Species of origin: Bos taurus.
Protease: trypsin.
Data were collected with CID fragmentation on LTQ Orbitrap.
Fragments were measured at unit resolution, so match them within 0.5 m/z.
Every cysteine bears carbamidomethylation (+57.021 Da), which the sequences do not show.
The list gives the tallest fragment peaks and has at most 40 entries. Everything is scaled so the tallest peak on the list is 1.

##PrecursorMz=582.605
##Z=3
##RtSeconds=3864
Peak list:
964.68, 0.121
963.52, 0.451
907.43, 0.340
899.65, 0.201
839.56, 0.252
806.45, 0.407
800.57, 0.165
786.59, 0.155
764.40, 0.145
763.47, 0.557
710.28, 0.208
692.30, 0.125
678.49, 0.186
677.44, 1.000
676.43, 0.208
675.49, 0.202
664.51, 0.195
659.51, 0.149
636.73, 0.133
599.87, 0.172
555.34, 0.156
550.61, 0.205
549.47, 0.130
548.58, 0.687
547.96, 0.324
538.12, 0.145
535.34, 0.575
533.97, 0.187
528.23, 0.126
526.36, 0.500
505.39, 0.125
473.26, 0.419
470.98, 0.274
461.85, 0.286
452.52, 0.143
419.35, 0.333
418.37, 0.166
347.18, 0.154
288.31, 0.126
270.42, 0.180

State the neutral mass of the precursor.
1744.793 Da [(m/z − 1.00728) × 3].

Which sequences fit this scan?
KHNLCGETEEEMIR (0.99)

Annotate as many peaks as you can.
288.31 = y2 | 419.35 = y3 | 461.85 = b8-H2O 2+ | 470.98 = b8 2+ | 526.36 = b9-H2O 2+ | 535.34 = b9 2+ | 548.58 = y4 | 549.47 = y4 iso1 | 599.87 = b10 2+ | 664.51 = b11 2+ | 677.44 = y5 | 678.49 = y5 iso1 | 710.28 = b6 | 786.59 = b13 2+ | 800.57 = y13-H2O 2+ | 806.45 = y6 | 839.56 = b7 | 907.43 = y7

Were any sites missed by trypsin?
Yes; the enzyme missed 1, after K1.

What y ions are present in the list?
y2, y3, y4, y5, y6 and y7.

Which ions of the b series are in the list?
b6, b7, b8, b9, b10, b11 and b13.